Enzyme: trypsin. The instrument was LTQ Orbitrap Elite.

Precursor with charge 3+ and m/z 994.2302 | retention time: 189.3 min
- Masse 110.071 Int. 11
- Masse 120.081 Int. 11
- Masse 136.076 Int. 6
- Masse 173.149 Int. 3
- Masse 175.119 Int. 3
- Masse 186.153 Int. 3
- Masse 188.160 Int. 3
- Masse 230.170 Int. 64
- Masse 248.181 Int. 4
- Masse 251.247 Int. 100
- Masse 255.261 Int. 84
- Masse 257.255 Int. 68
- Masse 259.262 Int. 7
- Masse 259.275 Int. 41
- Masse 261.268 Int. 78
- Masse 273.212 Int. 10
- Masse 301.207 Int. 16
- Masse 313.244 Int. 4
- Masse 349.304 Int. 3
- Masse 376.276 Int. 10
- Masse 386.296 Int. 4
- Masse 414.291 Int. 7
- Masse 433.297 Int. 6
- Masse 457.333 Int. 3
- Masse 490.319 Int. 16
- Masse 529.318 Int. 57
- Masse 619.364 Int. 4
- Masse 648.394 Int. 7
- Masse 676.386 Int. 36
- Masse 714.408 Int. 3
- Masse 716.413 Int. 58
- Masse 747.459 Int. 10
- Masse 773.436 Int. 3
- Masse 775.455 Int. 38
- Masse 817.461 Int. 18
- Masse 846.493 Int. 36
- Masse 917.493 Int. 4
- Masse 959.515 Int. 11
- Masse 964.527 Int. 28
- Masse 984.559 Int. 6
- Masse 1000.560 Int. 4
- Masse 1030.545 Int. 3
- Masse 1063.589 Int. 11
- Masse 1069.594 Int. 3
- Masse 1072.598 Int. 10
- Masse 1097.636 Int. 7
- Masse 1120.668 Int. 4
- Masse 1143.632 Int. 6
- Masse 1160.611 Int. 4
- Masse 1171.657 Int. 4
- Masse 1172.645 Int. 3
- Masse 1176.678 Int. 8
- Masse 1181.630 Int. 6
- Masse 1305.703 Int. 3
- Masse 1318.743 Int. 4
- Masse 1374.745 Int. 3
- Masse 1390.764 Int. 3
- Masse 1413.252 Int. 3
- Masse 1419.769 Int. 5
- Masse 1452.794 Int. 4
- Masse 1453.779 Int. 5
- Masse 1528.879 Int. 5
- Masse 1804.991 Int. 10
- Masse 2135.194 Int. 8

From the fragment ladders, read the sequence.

A neutral mass of 2979.669 Da follows from the precursor at m/z 994.2302 with charge 3+.

y series read C-terminus first; origin at water plus a proton (19.018):
y1 376.276: +357.258 = K(+229.16)
y2 433.297: +57.021 = G
y3 490.319: +57.022 = G
y4 619.364: +129.045 = E
y5 716.413: +97.049 = P
y6 817.461: +101.048 = T
y7 964.527: +147.066 = F
y8 1063.589: +99.062 = V
y9 1176.678: +113.089 = L/I
y11 1452.794: +276.116 = a gap that may be E + F (this step gives no order)
y 2135.194: +682.400 = an unassigned stretch
What remains between the final y ion and the whole peptide (MH+)? 845.48 = an unassigned stretch

The b-ion series, read from the N-terminus, with a start of 1.007 (one proton):
b1 301.207: +300.200 = A with the terminal +229.16
b2 414.291: +113.084 = L/I
b3 529.318: +115.027 = D
b4 676.386: +147.068 = F
b5 775.455: +99.069 = V
b6 846.493: +71.038 = A
b8 1000.560: +154.067 = a gap that may be G + P (this step gives no order)
b 1528.879: +528.319 = an unassigned stretch
b 1804.991: +276.112 = a gap that may be E + F (this step gives no order)

Putting the steps together: [TMT6plex]-ALDFVA<gap 154.067><gap 528.319><gap 276.112>LVFTPEGGK[TMT6plex]. This is not a full sequence. Leu and Ile weigh the same, so both are written L.

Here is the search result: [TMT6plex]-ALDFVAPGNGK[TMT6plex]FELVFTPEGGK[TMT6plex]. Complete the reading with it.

PG accounts for the 154.067 gap (calc. 154.074).
NGK[TMT6plex] accounts for the 528.319 gap (calc. 528.322).
FE accounts for the 276.112 gap (calc. 276.111).
Peptide mass: 2979.668 Da (calculated).

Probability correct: 99%
Peaks accounted for:
mz,ion
120.081,F immonium
230.170,tag ion
273.212,a1+
301.207,b1+
376.276,y1+
386.296,a2+
414.291,b2+
433.297,y2+
490.319,y3+
529.318,b3+
619.364,y4+
648.394,a4+
676.386,b4+
716.413,y5+
747.459,a5+
775.455,b5+
817.461,y6+
846.493,b6+
964.527,y7+
1000.560,b8+
1063.589,y8+
1176.678,y9+
1452.794,y11+
1528.879,b11+
1804.991,b13+
2135.194,y16+